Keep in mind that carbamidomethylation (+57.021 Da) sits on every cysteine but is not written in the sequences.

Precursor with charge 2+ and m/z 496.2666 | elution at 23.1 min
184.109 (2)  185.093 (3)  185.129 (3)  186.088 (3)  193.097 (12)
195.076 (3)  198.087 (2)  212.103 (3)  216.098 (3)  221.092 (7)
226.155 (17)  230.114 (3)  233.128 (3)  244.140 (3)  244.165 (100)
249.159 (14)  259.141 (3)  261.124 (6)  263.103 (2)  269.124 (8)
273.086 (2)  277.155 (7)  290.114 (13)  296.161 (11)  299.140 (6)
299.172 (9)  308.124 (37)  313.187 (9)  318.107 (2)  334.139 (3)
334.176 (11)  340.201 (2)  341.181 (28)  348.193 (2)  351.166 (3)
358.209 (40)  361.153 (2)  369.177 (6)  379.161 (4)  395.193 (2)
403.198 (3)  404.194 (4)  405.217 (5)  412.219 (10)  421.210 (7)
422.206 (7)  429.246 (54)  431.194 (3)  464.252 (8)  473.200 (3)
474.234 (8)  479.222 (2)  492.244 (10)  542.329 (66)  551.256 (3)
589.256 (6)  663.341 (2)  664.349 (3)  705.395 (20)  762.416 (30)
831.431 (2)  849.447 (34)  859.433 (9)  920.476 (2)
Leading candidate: AASGYLANPK, probability 99%
Modified residues: none | Theoretical neutral mass: 990.5134 Da | Precursor error: +5.2 ppm | Intensity explained: 79% | Cleavages seen: 8 of 9 | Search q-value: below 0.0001 | Source protein: Uncharacterized protein (LMXM_16_1100, E9AQR9) | Protein's organism: Leishmania mexicana | Observed mass: 990.519 Da | Residues the ladder does not order: P9-K10
What each peak is:
  185.13 internal LA
  186.09 internal AN
  193.10 internal GY-CO
  198.09 internal ASG-H2O
  212.10 b3-H2O+
  216.10 internal ASG
  221.09 internal GY
  226.16 y2-H2O+
  230.11 b3+
  244.17 y2+
  249.16 internal YL-CO
  269.12 b4-H2O+
  277.16 internal YL
  290.11 internal SGY-H2O
  299.17 internal LAN
  308.12 internal SGY
  334.18 internal GYL
  341.18 y3-NH3+
  348.19 internal YLA
  358.21 y3+
  379.16 internal ASGY
  405.22 internal GYLA
  412.22 y4-NH3+
  421.21 internal SGYL
  429.25 y4+
  542.33 y5+
  705.40 y6+
  762.42 y7+
  831.43 y8-H2O+
  849.45 y8+
  920.48 y9+

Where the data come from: Sample species: Leishmania mexicana MHOM/GT/2001/U1103. Sample conditions: strain: MHOM/GT/2001/U1103 Cas9 T7; material: flagellar skeletons (axonemes) of promastigotes; genotype: parental (Cas9 T7); extract: detergent- and salt-insoluble flagellar skeleton fraction. The proteins had been digested by trypsin. Spectra from Q Exactive, fragmentation method HCD.